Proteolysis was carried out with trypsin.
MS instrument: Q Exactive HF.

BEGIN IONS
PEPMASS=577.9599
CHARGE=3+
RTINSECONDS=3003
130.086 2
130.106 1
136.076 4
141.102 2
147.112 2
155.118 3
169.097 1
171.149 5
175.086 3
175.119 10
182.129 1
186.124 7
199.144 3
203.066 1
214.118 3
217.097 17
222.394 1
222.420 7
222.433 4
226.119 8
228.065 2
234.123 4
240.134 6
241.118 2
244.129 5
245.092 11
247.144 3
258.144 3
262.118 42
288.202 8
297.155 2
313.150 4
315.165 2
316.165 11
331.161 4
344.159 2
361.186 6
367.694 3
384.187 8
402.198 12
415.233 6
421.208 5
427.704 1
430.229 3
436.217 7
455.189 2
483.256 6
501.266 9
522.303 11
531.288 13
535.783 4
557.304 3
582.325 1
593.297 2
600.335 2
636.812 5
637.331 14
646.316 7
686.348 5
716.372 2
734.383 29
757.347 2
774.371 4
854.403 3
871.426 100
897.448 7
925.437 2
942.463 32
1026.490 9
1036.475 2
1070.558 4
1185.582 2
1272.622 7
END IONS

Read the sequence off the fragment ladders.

The neutral mass is 1730.858 Da for the 3+ precursor at m/z 577.9599.

Reading from the C-terminal end, the y series starts at water plus a proton (19.018):
y1 175.119: +156.101 = R
y2 288.202: +113.083 = L/I
y4 531.288: +243.086 = a gap that could be D + Q, or E + N, or G + W
y5 646.316: +115.028 = D
y6 774.371: +128.055 = Q
y7 871.426: +97.055 = P
y8 942.463: +71.037 = A
y9 1070.558: +128.095 = K
y10 1185.582: +115.024 = D
y11 1272.622: +87.040 = S
The gap from the last y ion to the whole peptide (MH+) is 459.24, which corresponds to unidentified residues

b ions, from the N-terminus, starting at a proton (1.007):
b2 262.118: +261.111 = a gap that could be F + N
b3 361.186: +99.068 = V

Given the precursor mass, the b ion at 361.186 and the y ion at 1272.622 break bonds that are 99.06 apart: V

Combined: [261.111 Da]VVSDKAPQD[243.086 Da]LR. These steps give only the mass of each gap. Read L as L or I.

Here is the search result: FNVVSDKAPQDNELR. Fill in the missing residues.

FN accounts for the 261.111 gap (calc. 261.111).
NE accounts for the 243.086 gap (calc. 243.086).
Peptide mass: 1730.859 Da (calculated).

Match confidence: firm, 99%
Explained peaks: 871.426: y7; 262.118: b2; 942.463: y8; 531.288: y4; 402.198: int(SDKA); 245.092: b2-NH3; 175.119: y1; 288.202: y2; 226.119: int(PQ); 646.316: y5; 436.217: y7^2+; 1272.622: y11; 186.124: int(NV-CO); 361.186: b3; 244.129: int(DK); 636.812: y11^2+; 171.149: int(VV-CO); 686.348: y12^2+; 234.123: a2; 535.783: y9^2+; 1070.558: y9; 774.371: y6; 331.161: int(SDK); 313.150: int(SDK-H2O); 214.118: int(NV); 854.403: y7-NH3; 199.144: int(VV); 430.229: int(VSDK); 141.102: int(AP-CO); 757.347: y6-NH3; 1185.582: y10; 315.165: int(DKA); 593.297: y10^2+; 297.155: int(APQ); 925.437: y8-NH3; 344.159: b3-NH3; 455.189: int(PQDN); 169.097: int(AP); 203.066: int(SD); 427.704: y7-NH3^2+